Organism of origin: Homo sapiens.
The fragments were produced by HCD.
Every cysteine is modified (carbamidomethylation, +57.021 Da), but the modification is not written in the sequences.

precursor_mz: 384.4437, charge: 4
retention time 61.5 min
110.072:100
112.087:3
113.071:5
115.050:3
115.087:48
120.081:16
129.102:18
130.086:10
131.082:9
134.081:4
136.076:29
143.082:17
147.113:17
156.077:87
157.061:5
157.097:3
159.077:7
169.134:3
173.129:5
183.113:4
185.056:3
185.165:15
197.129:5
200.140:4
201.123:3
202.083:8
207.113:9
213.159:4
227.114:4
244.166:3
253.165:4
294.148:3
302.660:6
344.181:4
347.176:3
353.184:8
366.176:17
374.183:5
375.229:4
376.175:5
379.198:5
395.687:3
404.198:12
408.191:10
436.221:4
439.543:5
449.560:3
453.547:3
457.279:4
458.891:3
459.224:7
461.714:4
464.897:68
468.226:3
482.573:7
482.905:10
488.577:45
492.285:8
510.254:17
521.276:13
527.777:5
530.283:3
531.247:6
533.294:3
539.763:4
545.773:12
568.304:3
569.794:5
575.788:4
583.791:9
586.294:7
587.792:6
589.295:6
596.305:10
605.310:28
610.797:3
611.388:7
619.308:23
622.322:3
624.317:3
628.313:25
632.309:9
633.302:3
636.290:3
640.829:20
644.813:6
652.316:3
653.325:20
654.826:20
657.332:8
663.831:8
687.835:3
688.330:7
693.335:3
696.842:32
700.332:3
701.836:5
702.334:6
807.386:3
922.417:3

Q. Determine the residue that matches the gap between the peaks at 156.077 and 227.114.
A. Observed difference: 71.037. Matching residue: alanine (A). Residue mass: 71.037.

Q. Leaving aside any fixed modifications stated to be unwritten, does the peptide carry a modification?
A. No modifications to list.

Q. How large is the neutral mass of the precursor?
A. A neutral mass of 1533.746 Da follows from (m/z − 1.00728) × 4.

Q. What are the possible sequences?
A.
- AASNLRDNYRFAH 0.99

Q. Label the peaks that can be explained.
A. imm H = 110.072, imm R-NH3 = 112.087, a2 = 115.087, imm F = 120.081, int. AS-CO = 131.082, imm Y = 136.076, b2 = 143.082, y1 = 156.077, int. AS = 159.077, int. SN = 202.083, y2 = 227.114, y5^2 = 347.176, y3 = 374.183, y6-NH3^2 = 395.687, y6^2 = 404.198, y7^2 = 461.714, y11^3 = 464.897, y12^3 = 488.577, y4 = 530.283, y8-NH3^2 = 531.247, y8^2 = 539.763, y9-NH3^2 = 587.792, y9^2 = 596.305, y10-NH3^2 = 644.813, y10^2 = 653.325, b11^2 = 654.826, y11-H2O^2 = 687.835, y11-NH3^2 = 688.330, y11^2 = 696.842, y6 = 807.386, y7 = 922.417